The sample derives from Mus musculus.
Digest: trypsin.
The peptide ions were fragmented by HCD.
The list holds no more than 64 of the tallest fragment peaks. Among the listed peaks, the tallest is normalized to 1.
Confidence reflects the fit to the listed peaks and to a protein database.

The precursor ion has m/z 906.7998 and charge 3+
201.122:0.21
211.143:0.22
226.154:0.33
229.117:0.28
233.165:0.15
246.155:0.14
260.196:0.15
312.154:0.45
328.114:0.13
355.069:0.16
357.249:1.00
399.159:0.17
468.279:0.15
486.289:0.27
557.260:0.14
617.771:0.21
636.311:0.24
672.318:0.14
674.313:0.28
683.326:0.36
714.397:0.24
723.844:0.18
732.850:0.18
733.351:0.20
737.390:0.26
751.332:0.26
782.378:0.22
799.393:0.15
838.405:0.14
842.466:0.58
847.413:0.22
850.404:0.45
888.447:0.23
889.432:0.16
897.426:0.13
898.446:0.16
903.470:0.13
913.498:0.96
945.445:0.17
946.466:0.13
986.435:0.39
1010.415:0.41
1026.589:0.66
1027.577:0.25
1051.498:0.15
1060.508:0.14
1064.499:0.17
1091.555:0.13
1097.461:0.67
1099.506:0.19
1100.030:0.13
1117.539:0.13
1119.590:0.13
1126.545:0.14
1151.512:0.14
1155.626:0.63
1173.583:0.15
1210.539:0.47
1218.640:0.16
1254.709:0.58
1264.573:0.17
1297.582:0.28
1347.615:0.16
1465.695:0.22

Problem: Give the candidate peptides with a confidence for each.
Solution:
1) LPKPWDPDDAETVVELAQDLEPLK, very high, 99%

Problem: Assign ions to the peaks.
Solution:
internal TV: 201.122
b2: 211.143
internal PK: 226.154
internal VE: 229.117
y2: 260.196
internal DPD: 328.114
y3: 357.249
y4-H2O: 468.279
y4: 486.289
b12-H2O^2+: 674.313
b12^2+: 683.326
y6: 714.397
b13-H2O^2+: 723.844
b13^2+: 732.850
b13^2+ 13C: 733.351
b6: 737.390
b14^2+: 782.378
b15-NH3^2+: 838.405
y7: 842.466
y8: 913.498
y9: 1026.589
b19-H2O^2+: 1051.498
b19^2+: 1060.508
b9: 1064.499
b10-H2O: 1117.539
y10: 1155.626
y11: 1254.709
b11: 1264.573
b12-H2O: 1347.615